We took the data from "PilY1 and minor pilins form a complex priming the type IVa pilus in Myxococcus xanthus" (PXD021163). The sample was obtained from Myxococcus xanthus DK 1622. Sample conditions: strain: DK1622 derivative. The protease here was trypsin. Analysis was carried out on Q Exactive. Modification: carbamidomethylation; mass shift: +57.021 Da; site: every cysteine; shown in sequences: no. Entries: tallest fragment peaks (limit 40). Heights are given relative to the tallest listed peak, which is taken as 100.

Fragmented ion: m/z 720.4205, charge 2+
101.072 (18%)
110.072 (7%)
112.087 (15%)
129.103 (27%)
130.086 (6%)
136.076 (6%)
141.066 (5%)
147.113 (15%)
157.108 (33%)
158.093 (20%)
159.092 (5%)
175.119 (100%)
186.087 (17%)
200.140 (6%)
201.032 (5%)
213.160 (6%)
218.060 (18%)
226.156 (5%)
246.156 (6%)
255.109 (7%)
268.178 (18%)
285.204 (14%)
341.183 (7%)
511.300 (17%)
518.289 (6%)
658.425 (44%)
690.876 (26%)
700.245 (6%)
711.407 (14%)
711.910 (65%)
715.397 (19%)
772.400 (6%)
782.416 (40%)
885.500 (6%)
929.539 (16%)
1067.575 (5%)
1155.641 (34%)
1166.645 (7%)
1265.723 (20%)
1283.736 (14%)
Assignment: RKPEGVDAVTLVR - very strong, 99%
PTMs: none
Protein's organism: Myxococcus xanthus
Measured neutral mass: 1438.826 Da
Order not fixed by the main ion series: P3-E4, G5-D7, A8-L11
Interpreted peaks: {"y1": 175.12, "p-NH3++": 711.91, "y6": 658.43, "b7": 782.42, "y11": 1155.64, "y1-H2O": 157.11, "b12": 1265.72, "y1-NH3": 158.09, "b2-NH3": 268.18, "b4": 511.30, "y9": 929.54, "immonium R-NH3": 112.09, "y12": 1283.74, "p-H2O++": 711.41, "b2": 285.20, "b11": 1166.65, "b10-H2O++": 518.29, "internal LV": 213.16, "internal KP": 226.16}